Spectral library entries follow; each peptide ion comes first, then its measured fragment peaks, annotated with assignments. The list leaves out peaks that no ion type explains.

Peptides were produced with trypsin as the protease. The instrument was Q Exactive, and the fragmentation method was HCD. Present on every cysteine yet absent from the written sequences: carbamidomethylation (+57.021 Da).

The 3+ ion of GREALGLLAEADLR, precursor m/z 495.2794
175.12: 0.418 = y1
271.18: 0.052 = y2-NH3
288.20: 0.887 = y2
349.20: 0.049 = b7++
403.23: 0.112 = y3
474.27: 0.349 = y4
584.31: 0.453 = b6
603.31: 0.507 = y5
669.41: 0.269 = a7
674.35: 0.793 = y6
697.40: 1.000 = b7
782.49: 0.077 = a8
787.43: 0.227 = y7
810.48: 0.222 = b8
Estimated probability: 0.99

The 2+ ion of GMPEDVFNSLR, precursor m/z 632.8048
102.06: 0.144 = imm E
120.08: 0.796 = imm F
161.07: 0.131 = a2
175.12: 0.319 = y1
288.20: 0.066 = y2
342.13: 0.235 = internal-PED
489.28: 0.096 = y4
529.77: 0.064 = y9-H2O++
538.77: 1.000 = y9++
636.34: 0.280 = y5
735.42: 0.129 = y6
850.44: 0.361 = y7
979.48: 0.184 = y8
1076.53: 0.219 = y9
Estimated probability: 0.99

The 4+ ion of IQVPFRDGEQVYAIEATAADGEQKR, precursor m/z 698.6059
200.14: 0.051 = internal-QV-CO
214.15: 0.032 = a2
225.12: 0.180 = b2-NH3
228.13: 0.036 = internal-QV
235.11: 0.043 = internal-YA
242.15: 1.000 = b2
309.17: 0.059 = y5++
314.17: 0.032 = internal-AIE
341.22: 0.189 = b3
431.27: 0.042 = y3
437.72: 0.040 = y8++
488.25: 0.069 = y9++
514.76: 0.046 = y10-H2O++
523.76: 0.075 = y10++
579.28: 0.037 = y11-H2O++
585.80: 0.052 = b10++
588.28: 0.123 = y11++
617.34: 0.203 = y5
644.83: 0.117 = y12++
680.35: 0.138 = y13++
732.36: 0.168 = y6
752.87: 0.071 = y14-H2O++
761.88: 0.186 = y14++
803.40: 0.323 = y7
811.41: 0.042 = y15++
817.73: 0.632 = y22+++
850.76: 0.359 = y23+++
874.44: 0.237 = y8
893.44: 0.051 = y24+++
975.48: 0.284 = y9
1028.51: 0.074 = y10-H2O
1042.52: 0.042 = b9
1046.52: 0.217 = y10
1170.58: 0.050 = b10
1175.56: 0.242 = y11
1269.65: 0.049 = b11
1288.64: 0.084 = y12
1359.68: 0.056 = y13
Estimated probability: 0.99